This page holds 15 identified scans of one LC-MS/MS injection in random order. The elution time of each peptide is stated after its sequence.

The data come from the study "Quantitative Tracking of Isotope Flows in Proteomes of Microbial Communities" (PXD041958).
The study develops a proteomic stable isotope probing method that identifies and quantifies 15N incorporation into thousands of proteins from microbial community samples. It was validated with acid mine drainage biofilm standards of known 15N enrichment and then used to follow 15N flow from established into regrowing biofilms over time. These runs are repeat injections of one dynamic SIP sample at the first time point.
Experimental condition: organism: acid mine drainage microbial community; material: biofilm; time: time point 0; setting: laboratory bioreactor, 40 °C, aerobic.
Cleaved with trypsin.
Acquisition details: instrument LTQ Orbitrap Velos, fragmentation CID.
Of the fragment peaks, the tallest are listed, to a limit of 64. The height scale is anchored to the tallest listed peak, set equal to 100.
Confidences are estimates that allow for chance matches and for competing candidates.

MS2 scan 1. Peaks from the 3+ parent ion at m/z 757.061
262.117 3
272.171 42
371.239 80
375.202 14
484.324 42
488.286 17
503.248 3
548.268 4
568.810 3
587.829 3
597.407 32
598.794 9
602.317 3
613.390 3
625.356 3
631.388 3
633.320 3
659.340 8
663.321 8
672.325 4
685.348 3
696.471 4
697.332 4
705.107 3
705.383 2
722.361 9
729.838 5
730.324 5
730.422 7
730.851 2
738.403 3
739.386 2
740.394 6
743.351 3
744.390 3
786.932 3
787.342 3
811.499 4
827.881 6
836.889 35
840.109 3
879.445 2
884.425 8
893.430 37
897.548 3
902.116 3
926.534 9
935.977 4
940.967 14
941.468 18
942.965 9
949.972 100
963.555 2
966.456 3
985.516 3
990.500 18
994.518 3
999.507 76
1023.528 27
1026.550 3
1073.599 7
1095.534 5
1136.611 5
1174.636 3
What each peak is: {"y2": 272.171, "y3": 371.239, "y4": 484.324, "y5": 597.407, "y6": 696.471, "y7": 811.499, "y8": 926.534, "y9": 1073.599, "y10": 1174.636, "y10^2": 587.829, "y13^2": 738.403, "y14^2": 786.932, "b6": 697.332, "b10": 1095.534, "b10^2": 548.268, "b11^2": 598.794, "b12^2": 672.325, "b13^2": 729.838, "b15^2": 836.889, "b16^2": 893.430, "b17^2": 949.972, "b18^2": 999.507, "b12-H2O^2": 663.321, "b15-H2O^2": 827.881, "b16-H2O^2": 884.425, "b17-H2O^2": 940.967, "b18-H2O^2": 990.500, "b17-H2O^2 M+1": 941.468}
Putative peptide: MLSHDLPMGLTFDDVILVPR
Confidence: near certain, 99%
Not ruled out: -
Recorded at 99.7 min

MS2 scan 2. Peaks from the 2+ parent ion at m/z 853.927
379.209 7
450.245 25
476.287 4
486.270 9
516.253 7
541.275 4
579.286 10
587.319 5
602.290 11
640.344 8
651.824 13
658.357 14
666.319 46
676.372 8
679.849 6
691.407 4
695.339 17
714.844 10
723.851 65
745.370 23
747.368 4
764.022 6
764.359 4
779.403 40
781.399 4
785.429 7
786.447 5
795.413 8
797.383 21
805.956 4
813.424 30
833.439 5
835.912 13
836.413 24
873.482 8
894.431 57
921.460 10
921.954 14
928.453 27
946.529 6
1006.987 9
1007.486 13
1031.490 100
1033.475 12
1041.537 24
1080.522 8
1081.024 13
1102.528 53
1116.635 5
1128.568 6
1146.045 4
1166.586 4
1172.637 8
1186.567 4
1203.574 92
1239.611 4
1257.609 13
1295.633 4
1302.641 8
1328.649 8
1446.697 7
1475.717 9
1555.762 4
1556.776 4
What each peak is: {"y3": 379.209, "y4": 450.245, "y5": 579.286, "y6": 666.319, "y7": 779.403, "y8": 894.431, "y9": 1031.490, "y9^2": 516.253, "y10": 1102.528, "y11": 1203.574, "y11^2": 602.290, "y12": 1302.641, "y12^2": 651.824, "y13^2": 695.339, "y14": 1446.697, "y14^2": 723.851, "y15^2": 797.383, "b7": 676.372, "b8": 813.424, "b9": 928.453, "b10": 1041.537, "b11": 1128.568, "b12": 1257.609, "b13": 1328.649, "b14": 1475.717, "y14-H2O^2": 714.844, "b5-H2O": 486.270, "b6-H2O": 587.319, "b7-H2O": 658.357, "b8-H2O": 795.413, "a8": 785.429}
Putative peptide: LFGSVTAHDISEAFGR
Confidence: near certain, 99%
Not ruled out: -
Recorded at 82.5 min

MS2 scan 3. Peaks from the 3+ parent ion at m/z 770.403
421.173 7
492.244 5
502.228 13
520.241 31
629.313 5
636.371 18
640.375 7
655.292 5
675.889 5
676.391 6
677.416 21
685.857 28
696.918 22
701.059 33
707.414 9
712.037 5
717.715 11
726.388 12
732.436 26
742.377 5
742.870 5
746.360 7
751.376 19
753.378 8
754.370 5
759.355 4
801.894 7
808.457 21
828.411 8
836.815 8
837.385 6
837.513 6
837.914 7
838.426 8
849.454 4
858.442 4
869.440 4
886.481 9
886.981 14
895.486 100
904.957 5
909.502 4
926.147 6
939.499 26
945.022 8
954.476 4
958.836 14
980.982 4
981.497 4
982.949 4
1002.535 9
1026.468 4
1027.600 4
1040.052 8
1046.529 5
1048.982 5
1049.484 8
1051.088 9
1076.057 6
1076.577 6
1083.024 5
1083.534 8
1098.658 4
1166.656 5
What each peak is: {"y6": 636.371, "y7": 707.414, "y8": 808.457, "y9": 939.499, "y13^2": 726.388, "y16^2": 895.486, "y17^2": 945.022, "y18^2": 1002.535, "y19^2": 1076.057, "y19^3": 717.715, "b4": 421.173, "b5": 520.241, "b8": 858.442, "b11^2": 629.313, "b12^2": 685.857, "b13^2": 751.376, "b14^2": 801.894, "b17^2": 954.476, "b19^2": 1046.529, "y16-H2O^2": 886.481, "y16-NH3^2": 886.981, "b5-H2O": 502.228, "b13-H2O^2": 742.377, "b13-NH3^2": 742.870, "b15-H2O^2": 828.411, "b18-H2O^2": 980.982, "a5": 492.244}
Putative peptide: ASFDVPQIRENLMTAFSAIAK
Confidence: near certain, 99%
Not ruled out: -
Recorded at 108.7 min

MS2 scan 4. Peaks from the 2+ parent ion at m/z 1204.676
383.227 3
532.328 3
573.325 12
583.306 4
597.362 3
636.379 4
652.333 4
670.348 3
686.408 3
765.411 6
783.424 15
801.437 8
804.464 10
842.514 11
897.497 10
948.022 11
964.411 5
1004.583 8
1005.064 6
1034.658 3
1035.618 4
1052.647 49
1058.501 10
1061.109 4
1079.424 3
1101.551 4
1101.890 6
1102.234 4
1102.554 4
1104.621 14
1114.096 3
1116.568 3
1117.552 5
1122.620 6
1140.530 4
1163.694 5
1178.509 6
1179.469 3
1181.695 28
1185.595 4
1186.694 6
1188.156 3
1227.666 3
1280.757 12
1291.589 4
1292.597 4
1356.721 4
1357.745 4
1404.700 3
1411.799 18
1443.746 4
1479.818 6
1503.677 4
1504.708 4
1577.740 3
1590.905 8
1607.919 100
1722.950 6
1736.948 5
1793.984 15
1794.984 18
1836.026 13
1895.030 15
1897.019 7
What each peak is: {"y5": 573.325, "y6": 686.408, "y7": 842.514, "y9": 1052.647, "y10": 1181.695, "y11": 1280.757, "y12": 1411.799, "y14": 1607.919, "y14^2": 804.464, "y16": 1793.984, "y16^2": 897.497, "y17": 1895.030, "y17^2": 948.022, "y19^2": 1061.109, "y20^2": 1104.621, "b8": 801.437, "b12": 1227.666, "b13": 1356.721, "b16": 1722.950, "b17": 1836.026, "y9-NH3": 1035.618, "y14-NH3": 1590.905, "b4-H2O": 383.227, "b6-H2O": 597.362, "b8-H2O": 783.424, "b21-H2O^2": 1122.620, "y16 M+1": 1794.984}
Putative peptide: SLSLLTGEPVMVEPIRLPETVK
Confidence: near certain, 99%
Not ruled out: -
Recorded at 92.3 min

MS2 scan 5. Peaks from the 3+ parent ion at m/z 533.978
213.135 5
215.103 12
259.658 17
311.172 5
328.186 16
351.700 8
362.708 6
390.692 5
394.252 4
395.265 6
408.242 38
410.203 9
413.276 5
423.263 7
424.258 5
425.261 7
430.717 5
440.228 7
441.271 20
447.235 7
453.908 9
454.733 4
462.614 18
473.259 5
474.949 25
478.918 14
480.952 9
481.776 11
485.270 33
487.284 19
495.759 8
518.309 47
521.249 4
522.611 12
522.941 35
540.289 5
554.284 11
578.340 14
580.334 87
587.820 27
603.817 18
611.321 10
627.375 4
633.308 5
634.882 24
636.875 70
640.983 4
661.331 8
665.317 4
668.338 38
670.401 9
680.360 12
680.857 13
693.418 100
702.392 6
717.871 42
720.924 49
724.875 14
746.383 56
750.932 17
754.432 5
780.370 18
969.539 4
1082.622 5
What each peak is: {"y4": 518.309, "y4^2": 259.658, "y6^2": 394.252, "y8^2": 487.284, "y10^2": 580.334, "y11^2": 636.875, "y12^2": 693.418, "y12^3": 462.614, "y13^2": 750.932, "b2": 215.103, "b3": 328.186, "b4": 441.271, "b6": 627.375, "b9": 969.539, "b9^2": 485.270, "b10": 1082.622, "b4-H2O": 423.263, "a4": 413.276}
Putative peptide: VDIIVSGERIPFVR
Confidence: near certain, 99%
Not ruled out: -
Recorded at 79.2 min

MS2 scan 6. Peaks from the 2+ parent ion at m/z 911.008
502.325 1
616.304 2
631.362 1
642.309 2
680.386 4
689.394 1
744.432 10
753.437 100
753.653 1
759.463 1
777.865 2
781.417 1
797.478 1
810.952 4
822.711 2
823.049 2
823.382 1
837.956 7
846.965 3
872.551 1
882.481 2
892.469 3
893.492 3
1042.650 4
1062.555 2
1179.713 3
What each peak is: {"y4": 502.325, "y5": 631.362, "y6": 759.463, "y7": 872.551, "y9": 1042.650, "y10": 1179.713, "y14^2": 753.437, "y15^2": 810.952, "b7": 642.309, "b11": 1062.555, "b15^2": 781.417, "b16^2": 837.956, "y14-H2O^2": 744.432}
Putative peptide: SLDPGTAHGLLKEELLK
Confidence: near certain, 99%
Not ruled out: -
Recorded at 69.8 min

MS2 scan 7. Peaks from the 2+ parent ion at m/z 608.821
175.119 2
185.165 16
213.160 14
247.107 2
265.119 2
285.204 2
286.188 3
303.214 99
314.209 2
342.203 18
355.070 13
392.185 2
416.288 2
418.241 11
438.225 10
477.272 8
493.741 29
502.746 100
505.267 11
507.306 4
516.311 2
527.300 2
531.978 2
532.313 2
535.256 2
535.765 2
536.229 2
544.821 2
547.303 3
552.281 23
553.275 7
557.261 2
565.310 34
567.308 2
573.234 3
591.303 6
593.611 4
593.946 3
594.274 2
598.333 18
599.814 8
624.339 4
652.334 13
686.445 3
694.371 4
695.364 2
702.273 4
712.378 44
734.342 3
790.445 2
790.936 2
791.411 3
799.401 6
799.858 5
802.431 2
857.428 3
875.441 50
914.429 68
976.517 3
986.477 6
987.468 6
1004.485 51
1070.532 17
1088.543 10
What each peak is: {"y2": 303.214, "y3": 418.241, "y4": 565.310, "y5": 712.378, "y6": 875.441, "y6^2": 438.225, "y7": 1004.485, "y7^2": 502.746, "y8^2": 552.281, "b2": 213.160, "b3": 342.203, "b4": 505.267, "b5": 652.334, "b6": 799.401, "b7": 914.429, "b8": 1070.532, "b8^2": 535.765, "y2-H2O": 285.204, "y2-NH3": 286.188, "y4-H2O": 547.303, "y5-H2O": 694.371, "y6-H2O": 857.428, "y7-H2O": 986.477, "y7-H2O^2": 493.741, "a2": 185.165, "a3": 314.209, "a4": 477.272, "a5": 624.339, "precursor-H2O^2": 599.814, "internal VEY": 392.185, "internal YFFD": 573.234}
Putative peptide: LVEYFFDRK
Confidence: near certain, 99%
Not ruled out: -
Recorded at 69.4 min

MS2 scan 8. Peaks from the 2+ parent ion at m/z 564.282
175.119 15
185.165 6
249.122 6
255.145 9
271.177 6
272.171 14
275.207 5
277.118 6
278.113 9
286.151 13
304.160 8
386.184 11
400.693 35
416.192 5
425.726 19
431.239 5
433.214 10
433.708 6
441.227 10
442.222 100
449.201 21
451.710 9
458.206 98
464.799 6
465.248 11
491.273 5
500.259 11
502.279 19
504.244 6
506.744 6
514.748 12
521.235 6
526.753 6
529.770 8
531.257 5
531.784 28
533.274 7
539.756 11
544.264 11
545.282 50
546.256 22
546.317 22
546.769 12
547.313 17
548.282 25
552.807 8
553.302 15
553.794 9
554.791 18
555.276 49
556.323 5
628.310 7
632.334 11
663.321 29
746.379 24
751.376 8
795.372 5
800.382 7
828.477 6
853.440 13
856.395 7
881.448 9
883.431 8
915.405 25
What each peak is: {"y1": 175.119, "y2": 272.171, "y4": 500.259, "y5": 663.321, "y6": 800.382, "y6^2": 400.693, "y7": 915.405, "y7^2": 458.206, "y8^2": 514.748, "b4": 465.248, "b5": 628.310, "b7": 856.395, "y2-NH3": 255.145, "y7-H2O^2": 449.201, "a2": 185.165, "precursor-H2O^2": 555.276}
Putative peptide: VIDHYNNPR
Confidence: near certain, 99%
Not ruled out: -
Recorded at 33.4 min

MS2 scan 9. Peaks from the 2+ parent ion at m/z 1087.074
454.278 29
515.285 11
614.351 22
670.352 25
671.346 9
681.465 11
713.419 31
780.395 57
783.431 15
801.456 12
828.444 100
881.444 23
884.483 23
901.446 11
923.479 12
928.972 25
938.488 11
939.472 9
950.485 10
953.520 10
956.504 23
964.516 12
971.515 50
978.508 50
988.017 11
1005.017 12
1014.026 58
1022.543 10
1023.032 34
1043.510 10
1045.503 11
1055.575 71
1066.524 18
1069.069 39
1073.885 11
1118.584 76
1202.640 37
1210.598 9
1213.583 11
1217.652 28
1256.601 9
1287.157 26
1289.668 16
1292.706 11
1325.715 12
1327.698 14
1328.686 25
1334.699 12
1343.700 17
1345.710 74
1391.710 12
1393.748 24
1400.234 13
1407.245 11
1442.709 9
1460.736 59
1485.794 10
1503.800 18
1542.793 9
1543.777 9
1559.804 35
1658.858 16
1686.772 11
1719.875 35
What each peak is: {"y4": 454.278, "y6": 670.352, "y7": 783.431, "y8": 884.483, "y9": 971.515, "y10": 1118.584, "y11": 1217.652, "y12": 1345.710, "y13": 1460.736, "y14": 1559.804, "y19^2": 1023.032, "b5": 515.285, "b6": 614.351, "b7": 713.419, "b8": 828.444, "b9": 956.504, "b10": 1055.575, "b11": 1202.640, "b12": 1289.668, "b14": 1503.800, "b16": 1719.875, "b17^2": 928.972, "b18^2": 978.508, "b19^2": 1014.026, "y12-H2O": 1327.698, "y12-NH3": 1328.686, "b9-H2O": 938.488, "b9-NH3": 939.472, "b14-H2O": 1485.794, "b19-H2O^2": 1005.017}
Putative peptide: KAVSEVVDQVFSTITDHVAK
Confidence: near certain, 99%
Not ruled out: -
Recorded at 98.8 min

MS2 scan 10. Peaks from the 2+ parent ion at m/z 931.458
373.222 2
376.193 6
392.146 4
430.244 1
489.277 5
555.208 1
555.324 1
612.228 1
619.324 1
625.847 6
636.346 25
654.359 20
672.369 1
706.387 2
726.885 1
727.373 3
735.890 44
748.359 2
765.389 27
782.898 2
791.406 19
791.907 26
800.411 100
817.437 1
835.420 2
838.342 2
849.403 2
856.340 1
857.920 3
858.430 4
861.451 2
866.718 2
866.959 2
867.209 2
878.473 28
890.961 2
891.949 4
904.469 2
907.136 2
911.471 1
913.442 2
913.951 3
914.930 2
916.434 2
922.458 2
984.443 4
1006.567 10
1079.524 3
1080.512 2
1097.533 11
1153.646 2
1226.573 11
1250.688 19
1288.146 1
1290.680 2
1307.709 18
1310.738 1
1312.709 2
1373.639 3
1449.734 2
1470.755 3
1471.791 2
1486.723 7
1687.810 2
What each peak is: {"y3": 376.193, "y4": 489.277, "y5": 636.346, "y6": 765.389, "y7": 878.473, "y8": 1006.567, "y10": 1250.688, "y10^2": 625.847, "y11": 1307.709, "y11^2": 654.359, "y12^2": 735.890, "y13^2": 800.411, "y14^2": 857.920, "b3": 392.146, "b4": 555.208, "b5": 612.228, "b8": 984.443, "b9": 1097.533, "b10": 1226.573, "b11": 1373.639, "b12": 1486.723, "b14": 1687.810, "y5-NH3": 619.324, "y6-NH3": 748.359, "y7-NH3": 861.451, "y11-NH3": 1290.680, "y12-H2O^2": 726.885, "y12-NH3^2": 727.373, "y13-H2O^2": 791.406, "y14-NH3^2": 849.403, "b7-H2O": 838.342, "b9-H2O": 1079.524, "b9-NH3": 1080.512, "precursor-H2O^2": 922.458, "internal PFK": 373.222, "internal GPFK": 430.244, "y13-H2O^2 M+1": 791.907}
Putative peptide: FDEYGPFKIEFISNR
Confidence: near certain, 99%
Not ruled out: -
Recorded at 86.9 min

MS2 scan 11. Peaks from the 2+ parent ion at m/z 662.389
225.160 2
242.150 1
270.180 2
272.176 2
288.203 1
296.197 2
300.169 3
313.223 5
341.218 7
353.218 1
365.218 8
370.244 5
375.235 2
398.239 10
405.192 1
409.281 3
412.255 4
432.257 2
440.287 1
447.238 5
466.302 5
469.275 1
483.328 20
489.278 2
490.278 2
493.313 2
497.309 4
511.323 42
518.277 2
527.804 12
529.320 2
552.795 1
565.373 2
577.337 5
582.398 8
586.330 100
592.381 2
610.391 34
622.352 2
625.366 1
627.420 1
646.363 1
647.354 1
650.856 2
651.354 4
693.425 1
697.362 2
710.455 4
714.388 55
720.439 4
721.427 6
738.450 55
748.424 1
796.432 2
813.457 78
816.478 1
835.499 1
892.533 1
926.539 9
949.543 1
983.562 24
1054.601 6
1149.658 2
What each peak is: {"y2": 288.203, "y3": 375.235, "y4": 432.257, "y5": 489.278, "y6": 586.330, "y7": 714.388, "y8": 813.457, "y9": 926.539, "y10": 983.562, "y11": 1054.601, "y11^2": 527.804, "y12^2": 577.337, "b3": 270.180, "b4": 341.218, "b5": 398.239, "b6": 511.323, "b7": 610.391, "b8": 738.450, "b9": 835.499, "b11": 949.543, "b13": 1149.658, "y7-NH3": 697.362, "y8-NH3": 796.432, "b6-H2O": 493.313, "b7-H2O": 592.381, "b8-H2O": 720.439, "b8-NH3": 721.427, "a4": 313.223, "a5": 370.244, "a6": 483.328, "a7": 582.398, "a8": 710.455, "internal AGI": 242.150}
Putative peptide: LGVAGIVQPGGSIR
Confidence: near certain, 99%
Not ruled out: -
Recorded at 65.6 min

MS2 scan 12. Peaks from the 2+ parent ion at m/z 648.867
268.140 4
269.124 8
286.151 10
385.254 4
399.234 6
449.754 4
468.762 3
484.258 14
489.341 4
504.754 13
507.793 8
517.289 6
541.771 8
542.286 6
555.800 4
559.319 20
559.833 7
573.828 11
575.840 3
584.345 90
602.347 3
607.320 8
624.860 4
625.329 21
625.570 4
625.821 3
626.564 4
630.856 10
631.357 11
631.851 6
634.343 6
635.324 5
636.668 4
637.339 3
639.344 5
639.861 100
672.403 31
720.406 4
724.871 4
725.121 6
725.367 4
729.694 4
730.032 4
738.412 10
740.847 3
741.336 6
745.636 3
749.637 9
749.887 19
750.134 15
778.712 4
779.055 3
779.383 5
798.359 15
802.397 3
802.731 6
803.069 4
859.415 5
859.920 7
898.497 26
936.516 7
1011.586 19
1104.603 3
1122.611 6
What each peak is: {"y5": 559.319, "y6": 672.403, "y8": 898.497, "y8^2": 449.754, "y9": 1011.586, "y10^2": 584.345, "b2": 286.151, "b3": 399.234, "b5": 625.329, "b6": 738.412, "b10": 1122.611, "b2-H2O": 268.140, "b2-NH3": 269.124, "b5-H2O": 607.320, "b6-H2O": 720.406, "b10-H2O": 1104.603, "precursor-H2O^2": 639.861}
Putative peptide: ERLPEIPSLSR
Confidence: near certain, 99%
Not ruled out: -
Recorded at 65.5 min

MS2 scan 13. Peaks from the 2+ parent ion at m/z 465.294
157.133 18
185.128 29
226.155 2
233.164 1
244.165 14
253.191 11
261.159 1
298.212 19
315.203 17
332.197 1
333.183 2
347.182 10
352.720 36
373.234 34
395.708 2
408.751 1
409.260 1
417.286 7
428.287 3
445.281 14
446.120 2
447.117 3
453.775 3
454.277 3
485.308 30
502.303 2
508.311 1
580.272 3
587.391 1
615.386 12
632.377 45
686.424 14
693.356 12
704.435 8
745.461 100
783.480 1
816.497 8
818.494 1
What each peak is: {"y2": 244.165, "y3": 315.203, "y4": 428.287, "y5": 485.308, "y6": 632.377, "y7": 745.461, "y7^2": 373.234, "y8": 816.497, "y8^2": 408.751, "b2": 185.128, "b3": 298.212, "b4": 445.281, "b5": 502.303, "b6": 615.386, "b7": 686.424, "b8": 783.480, "y2-H2O": 226.155, "a2": 157.133, "a4": 417.286, "a6": 587.391, "internal LF-CO": 233.164, "internal LF": 261.159, "internal ALF": 332.197}
Putative peptide: LALFGLAPK
Confidence: near certain, 99%
Not ruled out: -
Recorded at 80.7 min

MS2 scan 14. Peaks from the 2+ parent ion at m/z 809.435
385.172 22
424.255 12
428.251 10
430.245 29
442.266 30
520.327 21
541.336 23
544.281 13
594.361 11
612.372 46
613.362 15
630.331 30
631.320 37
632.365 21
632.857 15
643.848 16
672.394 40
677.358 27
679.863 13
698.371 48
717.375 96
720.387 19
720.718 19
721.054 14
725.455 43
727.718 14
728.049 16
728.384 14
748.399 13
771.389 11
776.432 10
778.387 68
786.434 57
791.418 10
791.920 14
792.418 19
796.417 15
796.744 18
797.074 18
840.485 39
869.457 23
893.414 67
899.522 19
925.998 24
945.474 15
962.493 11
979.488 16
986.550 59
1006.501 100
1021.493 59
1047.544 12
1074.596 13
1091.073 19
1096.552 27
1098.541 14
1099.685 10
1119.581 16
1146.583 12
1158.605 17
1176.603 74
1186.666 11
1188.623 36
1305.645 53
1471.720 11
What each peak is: {"y3": 430.245, "y5": 631.320, "y6": 778.387, "y7": 893.414, "y8": 1006.501, "y9": 1119.581, "y10": 1176.603, "y11": 1305.645, "y12^2": 717.375, "b4": 442.266, "b6": 612.372, "b7": 725.455, "b8": 840.485, "b11": 1188.623, "b4-H2O": 424.255, "b6-H2O": 594.361, "internal LKEG": 428.251}
Putative peptide: ALKEGIIDFSNPWK
Confidence: near certain, 99%
Not ruled out: -
Recorded at 82.4 min

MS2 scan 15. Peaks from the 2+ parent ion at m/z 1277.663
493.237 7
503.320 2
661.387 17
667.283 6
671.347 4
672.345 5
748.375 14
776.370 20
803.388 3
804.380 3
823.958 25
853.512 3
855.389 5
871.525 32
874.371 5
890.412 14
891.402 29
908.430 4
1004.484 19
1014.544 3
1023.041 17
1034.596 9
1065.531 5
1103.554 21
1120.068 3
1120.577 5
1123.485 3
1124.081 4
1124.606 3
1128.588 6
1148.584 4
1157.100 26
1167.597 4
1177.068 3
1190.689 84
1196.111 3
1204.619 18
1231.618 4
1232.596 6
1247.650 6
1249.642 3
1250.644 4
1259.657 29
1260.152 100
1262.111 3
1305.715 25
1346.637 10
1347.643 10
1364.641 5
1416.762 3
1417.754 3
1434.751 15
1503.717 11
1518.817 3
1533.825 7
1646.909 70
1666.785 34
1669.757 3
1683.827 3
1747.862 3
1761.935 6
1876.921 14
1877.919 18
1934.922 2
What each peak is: {"y5": 503.320, "y7": 661.387, "y9": 871.525, "y10": 1034.596, "y11": 1190.689, "y12": 1305.715, "y13": 1434.751, "y14": 1533.825, "y15": 1646.909, "y15^2": 823.958, "y16": 1761.935, "y18^2": 1023.041, "y20^2": 1128.588, "y21^2": 1157.100, "b8": 908.430, "b10": 1120.577, "b12": 1364.641, "b14": 1683.827, "b22^2": 1204.619, "y9-H2O": 853.512, "y13-H2O": 1416.762, "y20-NH3^2": 1120.068, "y21-NH3^2": 1148.584, "b5-NH3": 493.237, "b7-NH3": 776.370, "b8-H2O": 890.412, "b8-NH3": 891.402, "b9-NH3": 1004.484, "b10-NH3": 1103.554, "b11-H2O": 1231.618, "b11-NH3": 1232.596, "b12-H2O": 1346.637, "b13-NH3": 1503.717, "b14-NH3": 1666.785, "b16-NH3": 1876.921, "b20-NH3^2": 1124.081, "b21-NH3^2": 1167.597, "b22-NH3^2": 1196.111, "b12-H2O M+1": 1347.643, "y13-H2O M+1": 1417.754, "b16-NH3 M+1": 1877.919}
Putative peptide: QLGPNPWDLVEDRYPIGTIVSGK
Confidence: near certain, 99%
Not ruled out: -
Recorded at 95.7 min